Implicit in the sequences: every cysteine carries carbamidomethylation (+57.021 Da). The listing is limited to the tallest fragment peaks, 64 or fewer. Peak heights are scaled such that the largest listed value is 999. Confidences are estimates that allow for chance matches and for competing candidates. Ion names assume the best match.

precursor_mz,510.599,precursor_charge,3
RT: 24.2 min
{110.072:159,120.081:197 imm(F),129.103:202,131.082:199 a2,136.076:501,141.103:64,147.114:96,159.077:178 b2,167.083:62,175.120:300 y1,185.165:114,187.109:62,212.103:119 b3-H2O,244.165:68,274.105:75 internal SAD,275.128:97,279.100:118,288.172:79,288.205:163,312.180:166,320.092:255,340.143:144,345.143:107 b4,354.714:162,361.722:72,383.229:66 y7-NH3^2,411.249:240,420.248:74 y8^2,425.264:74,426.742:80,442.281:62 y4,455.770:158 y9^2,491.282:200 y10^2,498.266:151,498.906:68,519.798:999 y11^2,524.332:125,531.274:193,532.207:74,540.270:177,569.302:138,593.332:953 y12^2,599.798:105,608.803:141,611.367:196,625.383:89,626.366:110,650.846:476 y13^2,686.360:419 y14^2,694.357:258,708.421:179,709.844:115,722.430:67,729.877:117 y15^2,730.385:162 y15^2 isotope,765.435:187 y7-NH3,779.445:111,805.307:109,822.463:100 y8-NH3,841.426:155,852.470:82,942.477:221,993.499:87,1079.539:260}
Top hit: ASADFGAAGSPRPLGR (prob. 0.99)
PTMs: none
Molecular formula: C65H104N22O21
Explained intensity: 45%
Bond coverage: 10 of 15
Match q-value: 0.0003
Source protein: Suppressor APC domain-containing protein 2 (SAPCD2, Q86UD0)
Position in protein: 275-290
Organism: Homo sapiens
Observed mass: 1528.775 Da
Order not fixed by the main ion series: G9-R12, P13-G15

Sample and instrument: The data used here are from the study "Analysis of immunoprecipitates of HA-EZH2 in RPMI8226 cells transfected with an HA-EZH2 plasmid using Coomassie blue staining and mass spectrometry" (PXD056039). The sample comes from Homo sapiens. Sample details: strain: RPMI8226; material: myeloma cell line immunoprecipitate; genotype: transfected with HA-EZH2 plasmid; treatment: anti-HA immunoprecipitation (bait HA-EZH2); extract: anti-HA immunoprecipitate, SDS-PAGE gel band, trypsin digest. The protein sample was treated with trypsin for digestion. Fragment spectra were generated by HCD and measured on LTQ Orbitrap.